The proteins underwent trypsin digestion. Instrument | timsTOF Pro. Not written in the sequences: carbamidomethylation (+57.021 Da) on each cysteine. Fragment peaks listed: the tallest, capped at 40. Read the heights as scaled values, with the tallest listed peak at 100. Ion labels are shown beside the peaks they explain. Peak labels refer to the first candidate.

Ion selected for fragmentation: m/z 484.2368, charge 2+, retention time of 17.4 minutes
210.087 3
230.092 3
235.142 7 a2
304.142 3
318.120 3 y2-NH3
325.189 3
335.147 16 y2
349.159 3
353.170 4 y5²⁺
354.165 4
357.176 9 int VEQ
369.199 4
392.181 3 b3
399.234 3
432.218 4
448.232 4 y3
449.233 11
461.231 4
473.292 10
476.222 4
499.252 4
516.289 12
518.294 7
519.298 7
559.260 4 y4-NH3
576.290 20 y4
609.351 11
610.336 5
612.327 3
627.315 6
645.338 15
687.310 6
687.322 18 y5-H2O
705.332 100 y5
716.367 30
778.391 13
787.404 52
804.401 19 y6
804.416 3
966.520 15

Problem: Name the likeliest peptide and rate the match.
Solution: YVEQLCR
Assignment confidence: 0.99

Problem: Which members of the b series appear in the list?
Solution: b3.

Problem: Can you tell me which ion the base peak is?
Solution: m/z 705.332 represents y5, namely the last 5 residues (EQLCR), charge 1+.

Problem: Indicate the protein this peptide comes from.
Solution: Riboflavin synthase (CCNA_00930, A0A0H3C6P4), residues 194 to 200.

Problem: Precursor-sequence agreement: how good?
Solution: Calculated m/z: 484.2369; error: -0.3 ppm.